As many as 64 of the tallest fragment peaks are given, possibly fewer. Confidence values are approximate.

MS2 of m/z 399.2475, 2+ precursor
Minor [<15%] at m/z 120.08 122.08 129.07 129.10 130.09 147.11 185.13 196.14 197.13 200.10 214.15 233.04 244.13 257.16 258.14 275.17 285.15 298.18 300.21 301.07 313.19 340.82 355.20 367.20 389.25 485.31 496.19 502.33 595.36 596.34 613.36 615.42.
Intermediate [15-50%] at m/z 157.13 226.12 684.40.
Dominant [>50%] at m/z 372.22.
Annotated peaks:
ion	m/z
y_1 +K	147.11
y_2 +Q	275.17
y_3 +P	372.22
y_4 +I	485.31
y_5 +Q	613.36
y_6 +A	684.40
b_2 +LA	185.13
b_3 +Q	313.19
y_1-H2O	129.10
y_1-NH3	130.09
y_2-H2O	257.16
y_2-NH3	258.14
y_3-NH3	355.20
y_5-NH3	596.34
a_2	157.13
int. AQ	200.10
int. PQ	226.12
Leading candidate: LAQIPQK
Posterior probability: 99%
Intensity explained: 82%; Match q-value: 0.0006; Protein: Uncharacterized protein (SS50377_16579, V6LIK0); Protein positions: 1781-1787; Protein's organism: Spironucleus salmonicida; Neutral mass: 796.480 Da

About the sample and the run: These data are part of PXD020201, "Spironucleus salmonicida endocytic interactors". The sample under study is from Spironucleus salmonicida. Native anti-HA co-immunoprecipitation from wild-type and HA-CHC transgenic S. salmonicida trophozoites without cross-linking; SDS-PAGE, Instant blue staining, in-gel trypsin digestion; label-free LC-MS/MS on Orbitrap Fusion Lumos; Scaffold spectral-count filtering. Experimental condition: extract: native anti-HA co-immunoprecipitation eluate. Protease for the digest: trypsin. The measurements were made on Orbitrap Fusion Lumos.